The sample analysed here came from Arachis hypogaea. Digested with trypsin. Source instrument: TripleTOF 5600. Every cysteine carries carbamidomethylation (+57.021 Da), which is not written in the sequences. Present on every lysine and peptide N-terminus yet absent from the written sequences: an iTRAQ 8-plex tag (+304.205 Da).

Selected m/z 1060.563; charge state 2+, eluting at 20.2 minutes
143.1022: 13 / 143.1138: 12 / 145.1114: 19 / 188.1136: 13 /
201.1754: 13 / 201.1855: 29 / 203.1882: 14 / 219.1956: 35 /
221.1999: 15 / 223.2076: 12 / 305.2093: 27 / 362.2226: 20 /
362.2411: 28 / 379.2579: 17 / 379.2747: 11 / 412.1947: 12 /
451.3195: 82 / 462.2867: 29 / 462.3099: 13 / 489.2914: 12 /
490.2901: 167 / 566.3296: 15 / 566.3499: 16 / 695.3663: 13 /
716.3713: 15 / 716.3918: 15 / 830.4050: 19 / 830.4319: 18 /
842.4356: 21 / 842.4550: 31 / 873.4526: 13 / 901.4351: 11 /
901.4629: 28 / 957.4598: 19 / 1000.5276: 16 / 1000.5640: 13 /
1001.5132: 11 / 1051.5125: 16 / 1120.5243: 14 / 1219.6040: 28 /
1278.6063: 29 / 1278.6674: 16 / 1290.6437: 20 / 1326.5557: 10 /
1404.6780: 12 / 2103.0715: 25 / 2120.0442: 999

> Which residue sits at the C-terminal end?
Lysine (K)

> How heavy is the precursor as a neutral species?
Taking the proton mass 1.00728 off the m/z and then multiplying by 2 gives 2119.111 Da.

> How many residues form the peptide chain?
It has 13 residues.

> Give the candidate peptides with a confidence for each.
1. GQPENAVYDFEDK, probability 99%

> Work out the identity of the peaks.
451.3195,y1
566.3499,y2
842.4550,y4
957.4598,y5
1120.5243,y6
1219.6040,y7
1290.6437,y8
1404.6780,y9
362.2411,b1
490.2901,b2
716.3918,b4
830.4319,b5
901.4629,b6
1000.5276,b7
1278.6063,b9
462.2867,a2
1051.5125,p-H2O++
305.2093,cleaved tag

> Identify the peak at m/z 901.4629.
Assignment for m/z 901.4629: b6, i.e. the first 6 residues (GQPENA), charge 1+.

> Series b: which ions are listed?
b1, b2, b4, b5, b6, b7 and b9.

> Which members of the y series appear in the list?
y1, y2, y4, y5, y6, y7, y8 and y9.